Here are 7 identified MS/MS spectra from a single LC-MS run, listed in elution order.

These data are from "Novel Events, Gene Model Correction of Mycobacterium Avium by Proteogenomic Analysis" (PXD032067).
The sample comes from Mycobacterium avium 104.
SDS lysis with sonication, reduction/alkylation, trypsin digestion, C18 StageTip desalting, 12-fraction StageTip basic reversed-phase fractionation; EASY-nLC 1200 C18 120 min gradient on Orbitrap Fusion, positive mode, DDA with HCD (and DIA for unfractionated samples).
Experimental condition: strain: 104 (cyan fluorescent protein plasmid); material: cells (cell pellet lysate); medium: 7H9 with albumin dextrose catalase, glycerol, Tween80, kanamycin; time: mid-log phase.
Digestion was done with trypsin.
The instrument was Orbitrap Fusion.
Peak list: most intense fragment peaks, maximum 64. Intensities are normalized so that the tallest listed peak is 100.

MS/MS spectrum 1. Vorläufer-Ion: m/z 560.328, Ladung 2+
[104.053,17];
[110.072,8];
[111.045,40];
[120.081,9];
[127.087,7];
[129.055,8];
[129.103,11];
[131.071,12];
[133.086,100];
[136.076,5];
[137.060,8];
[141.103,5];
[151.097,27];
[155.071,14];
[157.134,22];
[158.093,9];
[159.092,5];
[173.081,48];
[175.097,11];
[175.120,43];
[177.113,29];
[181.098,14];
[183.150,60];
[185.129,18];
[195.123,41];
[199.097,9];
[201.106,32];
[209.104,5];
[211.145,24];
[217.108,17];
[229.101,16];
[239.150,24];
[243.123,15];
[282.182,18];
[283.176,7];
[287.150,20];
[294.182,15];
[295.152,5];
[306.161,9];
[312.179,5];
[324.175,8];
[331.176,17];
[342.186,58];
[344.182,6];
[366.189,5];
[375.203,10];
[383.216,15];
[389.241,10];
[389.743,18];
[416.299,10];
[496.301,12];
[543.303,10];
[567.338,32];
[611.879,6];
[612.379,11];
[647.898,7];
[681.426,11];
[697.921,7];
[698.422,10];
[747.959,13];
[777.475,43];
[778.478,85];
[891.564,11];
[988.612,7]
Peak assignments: 175.120 [y_1]; 312.179 [y_2]; 383.216 [y_3]; 496.301 [y_4]; 567.338 [y_5]; 777.475 [y_7]; 389.241 [y_7++]; 229.101 [b_2]; 342.186 [b_3]; 158.093 [y_1-NH3]; 295.152 [y_2-NH3]; 366.189 [y_3-NH3]; 324.175 [b_3-H2O]; 201.106 [a_2]; 282.182 [internal PIA]; 104.053 [M immonium]; 110.072 [H immonium]; 389.743 [y_7++ isotope]; 778.478 [y_7 isotope]
Possible identities:
  MPLPIALAHR as its M+1 isotope | 99%
Elemental formula: C51H87N15O11S | Backbone bonds with an ion: 7 of 9

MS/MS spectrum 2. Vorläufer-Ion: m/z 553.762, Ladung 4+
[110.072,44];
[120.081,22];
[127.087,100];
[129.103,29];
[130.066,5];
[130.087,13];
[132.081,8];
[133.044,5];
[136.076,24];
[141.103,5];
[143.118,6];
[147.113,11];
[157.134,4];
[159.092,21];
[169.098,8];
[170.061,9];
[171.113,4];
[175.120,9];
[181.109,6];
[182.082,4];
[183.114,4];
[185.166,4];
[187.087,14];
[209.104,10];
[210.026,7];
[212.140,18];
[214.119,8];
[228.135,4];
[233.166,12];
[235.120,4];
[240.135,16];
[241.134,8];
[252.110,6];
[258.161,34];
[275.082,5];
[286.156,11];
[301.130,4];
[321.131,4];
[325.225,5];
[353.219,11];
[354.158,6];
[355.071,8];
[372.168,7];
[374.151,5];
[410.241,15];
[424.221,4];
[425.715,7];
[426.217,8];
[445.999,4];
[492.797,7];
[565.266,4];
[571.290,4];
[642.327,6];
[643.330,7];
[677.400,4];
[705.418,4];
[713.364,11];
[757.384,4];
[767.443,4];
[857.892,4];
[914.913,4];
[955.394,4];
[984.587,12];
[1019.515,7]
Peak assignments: 147.113 [y_1]; 424.221 [y_4]; 571.290 [y_5]; 642.327 [y_6]; 713.364 [y_7]; 425.715 [y_8++]; 286.156 [b_2]; 129.103 [y_1-H2O]; 130.087 [y_1-NH3]; 258.161 [a_2]; 372.168 [internal YHA]; 374.151 [internal VNC(+57.02)]; 110.072 [H immonium]; 120.081 [F immonium]; 133.044 [C(cam) immonium]; 136.076 [Y immonium]; 159.092 [W immonium]; 426.217 [y_8++ isotope]; 643.330 [y_6 isotope]
Possible identities:
  VWVNC(+57.02)YHAYPAHAAFGGYK as its M+1 isotope | 90%
Elemental formula: C105H139N27O25S | Backbone bonds with an ion: 7 of 18

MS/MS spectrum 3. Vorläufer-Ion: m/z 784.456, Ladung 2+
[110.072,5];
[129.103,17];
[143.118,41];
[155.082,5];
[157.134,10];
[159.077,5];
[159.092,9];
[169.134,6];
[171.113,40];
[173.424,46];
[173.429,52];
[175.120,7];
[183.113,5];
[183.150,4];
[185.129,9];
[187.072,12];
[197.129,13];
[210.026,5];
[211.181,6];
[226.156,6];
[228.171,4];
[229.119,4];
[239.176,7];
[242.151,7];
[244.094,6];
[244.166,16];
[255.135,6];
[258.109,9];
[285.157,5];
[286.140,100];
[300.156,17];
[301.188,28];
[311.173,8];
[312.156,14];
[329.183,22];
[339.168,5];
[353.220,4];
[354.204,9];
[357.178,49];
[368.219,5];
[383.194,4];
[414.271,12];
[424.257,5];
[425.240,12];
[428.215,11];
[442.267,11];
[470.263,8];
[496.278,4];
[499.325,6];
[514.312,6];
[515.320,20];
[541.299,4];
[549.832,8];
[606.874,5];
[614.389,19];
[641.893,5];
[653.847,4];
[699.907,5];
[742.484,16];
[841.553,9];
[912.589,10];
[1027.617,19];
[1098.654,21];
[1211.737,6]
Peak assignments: 244.166 [y_2]; 301.188 [y_3]; 414.271 [y_4]; 515.320 [y_5]; 614.389 [y_6]; 742.484 [y_7]; 841.553 [y_8]; 912.589 [y_9]; 1027.617 [y_10]; 514.312 [y_10++]; 1098.654 [y_11]; 549.832 [y_11++]; 1211.737 [y_12]; 641.893 [y_13++]; 171.113 [b_2]; 286.140 [b_3]; 357.178 [b_4]; 470.263 [b_5]; 541.299 [b_6]; 129.103 [y_1-H2O]; 226.156 [y_2-H2O]; 339.168 [b_4-H2O]; 143.118 [a_2]; 329.183 [a_4]; 442.267 [a_5]; 155.082 [internal GP]; 157.134 [internal AL-CO]; 159.077 [internal N(+0.98)A-CO]; 185.129 [internal AL]; 187.072 [internal N(+0.98)A]; 228.171 [internal VK]; 229.119 [internal LN(+0.98)]; 258.109 [internal ADA]; 300.156 [internal LN(+0.98)A]
Possible identities:
  GLN(+0.98)ALADAVKVTLGPK | 99%
Elemental formula: C70H122N18O22 | Backbone bonds with an ion: 13 of 15

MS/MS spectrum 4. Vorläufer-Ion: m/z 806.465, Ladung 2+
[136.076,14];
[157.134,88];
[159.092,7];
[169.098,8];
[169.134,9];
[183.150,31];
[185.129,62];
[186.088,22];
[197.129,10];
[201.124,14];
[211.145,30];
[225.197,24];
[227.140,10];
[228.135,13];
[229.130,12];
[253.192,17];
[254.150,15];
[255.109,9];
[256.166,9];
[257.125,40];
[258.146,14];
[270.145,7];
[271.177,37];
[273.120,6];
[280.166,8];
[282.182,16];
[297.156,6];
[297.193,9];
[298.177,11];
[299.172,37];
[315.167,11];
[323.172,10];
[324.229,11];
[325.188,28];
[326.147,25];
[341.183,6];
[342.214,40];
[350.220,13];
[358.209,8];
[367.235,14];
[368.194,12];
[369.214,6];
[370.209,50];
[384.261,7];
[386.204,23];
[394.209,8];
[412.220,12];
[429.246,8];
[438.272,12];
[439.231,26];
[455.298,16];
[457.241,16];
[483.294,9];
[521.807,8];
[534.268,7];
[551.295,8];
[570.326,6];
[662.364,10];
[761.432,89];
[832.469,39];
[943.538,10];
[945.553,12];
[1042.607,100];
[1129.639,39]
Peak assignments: 551.295 [y_5]; 761.432 [y_7]; 832.469 [y_8]; 945.553 [y_9]; 1042.607 [y_10]; 521.807 [y_10++]; 1129.639 [y_11]; 185.129 [b_2]; 256.166 [b_3]; 370.209 [b_5]; 483.294 [b_6]; 570.326 [b_7]; 534.268 [y_5-NH3]; 157.134 [a_2]; 342.214 [a_5]; 455.298 [a_6]; 169.098 [internal AP]; 183.150 [internal PL-CO]; 186.088 [internal AGG]; 201.124 [internal LS]; 211.145 [internal PL]; 228.135 [internal GGL]; 258.146 [internal GLS]; 280.166 [internal LSP-H2O]; 282.182 [internal PLA]; 298.177 [internal LSP]; 299.172 [internal IAGG]; 315.167 [internal GGLS]; 369.214 [internal SPLA]; 136.076 [Y immonium]
Possible identities:
  AIAGGLSPLAPLRGGYV | 99%
Elemental formula: C74H122N20O20 | Backbone bonds with an ion: 9 of 16

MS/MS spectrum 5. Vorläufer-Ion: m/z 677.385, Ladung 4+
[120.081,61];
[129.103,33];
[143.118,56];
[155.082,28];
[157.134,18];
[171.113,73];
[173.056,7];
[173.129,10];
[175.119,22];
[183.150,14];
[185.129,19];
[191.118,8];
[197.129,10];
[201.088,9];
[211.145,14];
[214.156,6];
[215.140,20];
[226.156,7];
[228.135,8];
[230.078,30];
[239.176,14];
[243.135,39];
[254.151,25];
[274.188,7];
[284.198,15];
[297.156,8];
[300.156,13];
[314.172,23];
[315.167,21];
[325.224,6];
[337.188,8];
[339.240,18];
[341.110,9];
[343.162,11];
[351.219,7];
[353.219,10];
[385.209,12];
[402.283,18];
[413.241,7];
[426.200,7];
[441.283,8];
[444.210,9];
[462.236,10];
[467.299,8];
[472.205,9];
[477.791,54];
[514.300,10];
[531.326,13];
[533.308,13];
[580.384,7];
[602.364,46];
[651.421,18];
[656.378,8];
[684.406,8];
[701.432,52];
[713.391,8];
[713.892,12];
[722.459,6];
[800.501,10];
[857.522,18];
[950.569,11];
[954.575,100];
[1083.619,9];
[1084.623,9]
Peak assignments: 175.119 [y_1]; 274.188 [y_2]; 402.283 [y_3]; 531.326 [y_4]; 602.364 [y_5]; 701.432 [y_6]; 351.219 [y_6++]; 800.501 [y_7]; 857.522 [y_8]; 954.575 [y_9]; 477.791 [y_9++]; 1083.619 [y_10]; 713.391 [y_14++]; 171.113 [b_2]; 284.198 [b_3]; 413.241 [b_4]; 950.569 [b_9]; 514.300 [y_4-NH3]; 684.406 [y_6-NH3]; 533.308 [y_10-H2O++]; 143.118 [a_2]; 155.082 [internal PG]; 157.134 [internal AL-CO]; 173.056 [internal N(+0.98)G]; 183.150 [internal PL-CO]; 185.129 [internal AL]; 201.088 [internal EA]; 211.145 [internal PL]; 215.140 [internal LE-CO]; 228.135 [internal GGL]; 230.078 [internal N(+0.98)GG]; 243.135 [internal LE]; 254.151 [internal PGV]; 300.156 [internal GLE]; 314.172 [internal ALE]; 339.240 [internal PLK]; 343.162 [internal N(+0.98)GGL]; 353.219 [internal PGVV]; 385.209 [internal ALEA]; 441.283 [internal KQIA]; 467.299 [internal PLKQ]; 580.384 [internal PLKQI]; 651.421 [internal PLKQIA]; 120.081 [F immonium]; 713.892 [y_14++ isotope]; 1084.623 [y_10 isotope]
Possible identities:
  VALEAPLKQIAFN(+0.98)GGLEPGVVAEKVR | 90%
Elemental formula: C123H204N32O36 | Backbone bonds with an ion: 15 of 25

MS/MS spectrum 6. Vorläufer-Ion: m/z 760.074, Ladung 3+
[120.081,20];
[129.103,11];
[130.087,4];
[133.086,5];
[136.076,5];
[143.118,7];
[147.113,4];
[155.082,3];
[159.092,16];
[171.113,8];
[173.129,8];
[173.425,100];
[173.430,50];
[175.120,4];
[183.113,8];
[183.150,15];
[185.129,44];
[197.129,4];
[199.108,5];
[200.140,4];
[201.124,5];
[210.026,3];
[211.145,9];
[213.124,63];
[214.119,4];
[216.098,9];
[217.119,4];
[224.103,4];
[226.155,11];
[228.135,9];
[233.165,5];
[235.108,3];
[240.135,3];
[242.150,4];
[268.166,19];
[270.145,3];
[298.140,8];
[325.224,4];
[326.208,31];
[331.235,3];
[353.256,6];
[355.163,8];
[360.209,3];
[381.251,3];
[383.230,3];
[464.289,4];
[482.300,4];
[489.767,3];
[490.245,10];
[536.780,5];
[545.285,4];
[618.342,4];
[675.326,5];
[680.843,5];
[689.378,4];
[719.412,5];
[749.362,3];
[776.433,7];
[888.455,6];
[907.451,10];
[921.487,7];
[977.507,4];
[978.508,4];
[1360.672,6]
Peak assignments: 147.113 [y_1]; 331.235 [y_3]; 719.412 [y_7]; 360.209 [y_7++]; 776.433 [y_8]; 977.507 [y_10]; 226.155 [b_2]; 325.224 [b_3]; 545.285 [b_10++]; 129.103 [y_1-H2O]; 130.087 [y_1-NH3]; 200.140 [y_2-H2O]; 201.124 [y_2-NH3]; 120.081 [F immonium]; 978.508 [y_10 isotope]
Possible identities:
  PKVSSDLFSQIVNSGPGSFLAK | 90%
Elemental formula: C103H164N26O32 | Backbone bonds with an ion: 8 of 21

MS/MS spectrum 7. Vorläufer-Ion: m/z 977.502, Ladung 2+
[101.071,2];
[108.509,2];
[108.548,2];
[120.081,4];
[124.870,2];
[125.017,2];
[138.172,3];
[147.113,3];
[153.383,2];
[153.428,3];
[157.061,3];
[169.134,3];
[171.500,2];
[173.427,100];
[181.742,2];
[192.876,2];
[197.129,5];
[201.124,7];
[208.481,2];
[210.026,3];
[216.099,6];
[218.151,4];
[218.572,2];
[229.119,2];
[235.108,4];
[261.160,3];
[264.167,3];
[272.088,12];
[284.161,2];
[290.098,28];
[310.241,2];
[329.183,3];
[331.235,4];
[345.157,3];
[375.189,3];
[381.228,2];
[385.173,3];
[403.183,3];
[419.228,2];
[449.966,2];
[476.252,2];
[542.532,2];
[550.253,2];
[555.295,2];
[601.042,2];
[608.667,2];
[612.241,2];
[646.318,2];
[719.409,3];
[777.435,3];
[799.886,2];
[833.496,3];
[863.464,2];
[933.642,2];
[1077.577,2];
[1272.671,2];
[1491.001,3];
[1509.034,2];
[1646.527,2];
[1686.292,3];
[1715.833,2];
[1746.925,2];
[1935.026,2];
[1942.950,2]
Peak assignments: 147.113 [y_1]; 218.151 [y_2]; 331.235 [y_3]; 719.409 [y_7]; 863.464 [y_9]; 290.098 [b_3]; 403.183 [b_4]; 550.253 [b_5]; 201.124 [y_2-NH3]; 157.061 [b_2-H2O]; 272.088 [b_3-H2O]; 385.173 [b_4-H2O]; 375.189 [a_4]; 329.183 [internal SQI]; 419.228 [internal SFLA]; 476.252 [internal LFSQ]; 101.071 [Q immonium]; 120.081 [F immonium]
Possible identities:
  SSDLFSQIVNSGPGSFLAK | 90%
Elemental formula: C87H136N22O29 | Backbone bonds with an ion: 8 of 18